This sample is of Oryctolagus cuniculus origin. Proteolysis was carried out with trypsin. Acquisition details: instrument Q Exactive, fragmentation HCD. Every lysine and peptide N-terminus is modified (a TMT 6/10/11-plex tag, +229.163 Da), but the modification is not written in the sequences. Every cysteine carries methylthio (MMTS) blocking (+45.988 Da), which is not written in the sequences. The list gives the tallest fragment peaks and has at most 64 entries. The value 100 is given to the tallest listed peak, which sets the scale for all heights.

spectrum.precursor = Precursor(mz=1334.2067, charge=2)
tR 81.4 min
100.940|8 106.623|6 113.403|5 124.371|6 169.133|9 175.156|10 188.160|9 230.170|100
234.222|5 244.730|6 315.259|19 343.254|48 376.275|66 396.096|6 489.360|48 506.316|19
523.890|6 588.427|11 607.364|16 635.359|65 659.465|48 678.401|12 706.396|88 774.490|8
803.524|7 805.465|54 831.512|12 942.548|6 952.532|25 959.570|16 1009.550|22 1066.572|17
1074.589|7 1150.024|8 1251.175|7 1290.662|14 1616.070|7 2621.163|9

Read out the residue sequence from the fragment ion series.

The precursor at m/z 1334.2067, charge 2+, has a neutral mass of 2666.399 Da.

y series | from C-terminus | start H2O + H+ (19.018):
y1 376.275: +357.257 = K(+229.16)
y2 489.360: +113.085 = L/I
y3 588.427: +99.067 = V
y4 659.465: +71.038 = A
y5 774.490: +115.025 = D
y6 831.512: +57.022 = G
y7 959.570: +128.058 = Q
y8 1074.589: +115.019 = D
y10 1290.662: +216.073 = a gap (could be D + T, or E + S, in either order)
Subtract the last y ion from the whole peptide (MH+): 1376.74 = a gap (residues unknown)

b series, read from the N-terminus, beginning at a proton (1.007):
b1 343.254: +342.247 = L/I with the terminal +229.16
b2 506.316: +163.062 = Y
b3 635.359: +129.043 = E
b4 706.396: +71.037 = A
b5 805.465: +99.069 = V
b6 952.532: +147.067 = F
b7 1009.550: +57.018 = G
b8 1066.572: +57.022 = G

Between the cleavages of b 1066.572 and y 1290.662, by the precursor mass: 311.18 = a gap (residues unknown)

Reading, N- to C-terminus: LYEAVFGG<311.18><216.073>DQGDAVLK (unresolved stretches are given as masses). L is written for L/I.

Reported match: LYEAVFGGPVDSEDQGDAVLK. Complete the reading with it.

311.18 Da is PVD, whose residues add up to 311.148.
216.073 Da is SE, whose residues add up to 216.075.
The peptide's calculated mass is 2666.385 Da.

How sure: almost certain
Assignments:
230.170,tag ion
315.259,a1
343.254,b1
376.275,y1
489.360,y2
506.316,b2
588.427,y3
607.364,a3
635.359,b3
659.465,y4
678.401,a4
706.396,b4
774.490,y5
805.465,b5
831.512,y6
942.548,y7-17
952.532,b6
959.570,y7
1009.550,b7
1066.572,b8
1074.589,y8
1290.662,y10